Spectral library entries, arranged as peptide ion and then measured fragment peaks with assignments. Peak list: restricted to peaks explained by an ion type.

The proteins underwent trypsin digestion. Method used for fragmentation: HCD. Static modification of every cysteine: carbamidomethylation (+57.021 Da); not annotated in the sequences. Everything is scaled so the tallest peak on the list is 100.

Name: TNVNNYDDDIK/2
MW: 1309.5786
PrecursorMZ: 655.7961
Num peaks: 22
136.076 11 imm. Y
147.113 29 y1
186.124 14 internal NV-28
188.103 14 a2
198.087 9 b2-18
199.071 7 b2-17
214.117 8 internal NV
216.097 100 b2
229.093 9 internal NN
260.198 21 y2
278.113 8 internal NY
315.165 9 b3
346.087 7 internal DDD
375.223 7 y3
490.251 10 y4
509.152 10 internal YDDD
605.277 16 y5
768.343 18 y6
882.389 22 y7
979.394 16 y8-17
996.425 34 y8
1095.496 25 y9
How sure: 99%

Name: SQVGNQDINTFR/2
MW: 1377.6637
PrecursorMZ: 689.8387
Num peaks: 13
175.119 18 y1
199.071 9 b2-17
216.098 100 b2
322.188 8 y2
537.278 13 y4
650.364 23 y5
765.389 25 y6
876.427 9 y7-17
893.443 19 y7
1007.492 16 y8
1047.475 12 y9-17
1064.510 81 y9
1163.574 48 y10
How sure: 99%

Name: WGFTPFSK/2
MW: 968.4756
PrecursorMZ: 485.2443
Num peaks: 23
120.081 20 imm. F
129.102 20 y1-18
130.086 9 y1-17
147.112 13 y1
159.091 100 imm. W
171.113 3 internal TP-28
199.107 3 internal TP
216.135 10 y2-18
217.134 11 internal PF-28
234.144 31 y2
244.108 9 b2
245.128 11 internal PF
306.144 3 internal GFT
332.159 13 internal PFS
381.213 8 y3
460.251 6 y4-18
476.732 12 p-17^2+
478.265 76 y4
561.301 5 y5-18
579.310 17 y5
726.381 8 y6
765.395 3 y7-18
783.401 43 y7
How sure: 99%

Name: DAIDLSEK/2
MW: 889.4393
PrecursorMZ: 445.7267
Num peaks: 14
102.055 13 imm. E
129.102 58 y1-18
130.086 27 y1-17
147.112 61 y1
159.076 100 a2
187.072 33 b2
201.123 18 internal LS
229.119 20 internal ID
258.147 21 y2-18
276.154 13 y2
363.187 27 y3
476.273 29 y4
591.291 59 y5
704.380 48 y6
How sure: 99%